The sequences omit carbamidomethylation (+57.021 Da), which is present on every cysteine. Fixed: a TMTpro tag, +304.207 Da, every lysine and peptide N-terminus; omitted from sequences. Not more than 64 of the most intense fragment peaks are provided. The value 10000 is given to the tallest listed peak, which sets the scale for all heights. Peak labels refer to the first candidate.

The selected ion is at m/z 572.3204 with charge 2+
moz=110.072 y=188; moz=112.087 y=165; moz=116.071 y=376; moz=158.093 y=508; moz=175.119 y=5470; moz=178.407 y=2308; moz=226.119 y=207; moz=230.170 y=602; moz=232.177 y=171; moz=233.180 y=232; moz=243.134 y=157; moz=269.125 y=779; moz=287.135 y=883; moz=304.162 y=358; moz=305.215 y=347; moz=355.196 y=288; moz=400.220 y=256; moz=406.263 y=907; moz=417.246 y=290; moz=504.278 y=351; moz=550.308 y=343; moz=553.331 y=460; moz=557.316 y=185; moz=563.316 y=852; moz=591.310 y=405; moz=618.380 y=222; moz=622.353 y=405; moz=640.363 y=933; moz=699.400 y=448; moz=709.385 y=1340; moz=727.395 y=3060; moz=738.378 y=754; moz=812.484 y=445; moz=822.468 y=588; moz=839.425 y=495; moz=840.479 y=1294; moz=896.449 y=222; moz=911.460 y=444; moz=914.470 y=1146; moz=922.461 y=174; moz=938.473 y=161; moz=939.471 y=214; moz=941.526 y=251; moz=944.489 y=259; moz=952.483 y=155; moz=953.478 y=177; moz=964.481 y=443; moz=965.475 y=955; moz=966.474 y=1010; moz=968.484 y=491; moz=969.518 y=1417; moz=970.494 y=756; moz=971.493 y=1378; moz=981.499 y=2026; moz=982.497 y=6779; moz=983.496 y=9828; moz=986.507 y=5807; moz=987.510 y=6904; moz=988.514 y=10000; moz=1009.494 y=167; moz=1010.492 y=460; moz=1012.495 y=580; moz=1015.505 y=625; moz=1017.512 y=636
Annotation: 175.119 -> y1; 304.162 -> y2; 417.246 -> y3; 504.278 -> y4; 591.310 -> y5; 738.378 -> y6; 406.263 -> b1; 553.331 -> b2; 640.363 -> b3; 727.395 -> b4; 840.479 -> b5; 969.518 -> b6; 158.093 -> y1-NH3; 287.135 -> y2-NH3; 400.220 -> y3-NH3; 622.353 -> b3-H2O; 709.385 -> b4-H2O; 822.468 -> b5-H2O; 699.400 -> a4; 812.484 -> a5; 941.526 -> a6; 563.316 -> precursor-H2O^2; 112.087 -> immonium R-NH3; 305.215 -> tag ion
Best match: TFSSIER
Probability correct: 0.99
Mods: only the fixed ones
Precursor error: +0.5 ppm
Explained intensity: 28%
Bond coverage: 6 of 6
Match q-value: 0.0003
Protein match: FACT complex subunit SSRP1 (SSRP1, Q08945)
Organism: Homo sapiens
Observed mass: 1142.626 Da
Order not shown by the fragments: none

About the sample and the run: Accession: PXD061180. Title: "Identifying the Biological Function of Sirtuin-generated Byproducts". Origin (species): Homo sapiens. Conditions of this sample: strain: HCT116; material: cell lysate; extract: soluble fraction after 48-58 °C heat gradient; multiplexed treatments: water control, O-acetyl-ADP-ribose, ADP-ribose, nicotinamide, NAD, AMP (1 mM each). Enzyme: trypsin. Instrument: Orbitrap Fusion Lumos (fragmentation by HCD).